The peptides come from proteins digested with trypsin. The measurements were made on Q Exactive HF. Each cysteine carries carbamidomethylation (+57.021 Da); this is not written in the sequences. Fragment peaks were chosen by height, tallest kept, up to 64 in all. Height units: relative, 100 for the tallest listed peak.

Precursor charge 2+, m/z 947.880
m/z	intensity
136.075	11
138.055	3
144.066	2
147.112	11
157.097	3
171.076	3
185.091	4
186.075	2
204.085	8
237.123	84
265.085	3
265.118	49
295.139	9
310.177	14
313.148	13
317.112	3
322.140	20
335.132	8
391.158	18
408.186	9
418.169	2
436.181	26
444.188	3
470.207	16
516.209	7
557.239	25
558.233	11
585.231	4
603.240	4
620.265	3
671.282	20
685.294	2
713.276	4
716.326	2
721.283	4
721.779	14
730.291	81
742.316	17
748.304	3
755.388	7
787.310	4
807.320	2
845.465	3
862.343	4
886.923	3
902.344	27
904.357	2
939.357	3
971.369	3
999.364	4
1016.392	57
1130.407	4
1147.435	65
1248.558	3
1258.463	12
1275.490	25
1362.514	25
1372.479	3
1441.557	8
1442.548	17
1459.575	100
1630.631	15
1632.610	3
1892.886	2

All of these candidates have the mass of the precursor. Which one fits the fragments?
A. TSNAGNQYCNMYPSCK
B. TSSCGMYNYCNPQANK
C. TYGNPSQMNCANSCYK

C, which is TYGNPSQMNCANSCYK. How many b and y ions match? 1 for A, 1 for B and 19 for C.

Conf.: very strong, 99%
Fragment assignments: 147.112 = y1, 310.177 = y2, 470.207 = y3, 557.239 = y4, 671.282 = y5, 742.316 = y6, 902.344 = y7, 1016.392 = y8, 1147.435 = y9, 1275.490 = y10, 1362.514 = y11, 1459.575 = y12, 730.291 = y12²⁺, 787.310 = y13²⁺, 1630.631 = y14, 265.118 = b2, 322.140 = b3, 436.181 = b4, 620.265 = b6, 999.364 = y8-NH3, 1130.407 = y9-NH3, 1258.463 = y10-NH3, 1441.557 = y12-H2O, 1442.548 = y12-NH3, 721.283 = y12-H2O²⁺, 721.779 = y12-NH3²⁺, 807.320 = y14-NH3²⁺, 418.169 = b4-H2O, 516.209 = b5-NH3, 603.240 = b6-NH3, 862.343 = b8-NH3, 237.123 = a2, 408.186 = a4, 939.357 = precursor-NH3²⁺, 157.097 = PS-CO internal, 185.091 = PS internal, 295.139 = PSQ-H2O internal, 313.148 = PSQ internal, 335.132 = YGN internal, 444.188 = PSQM internal, 558.233 = PSQMN internal, 136.075 = immonium Y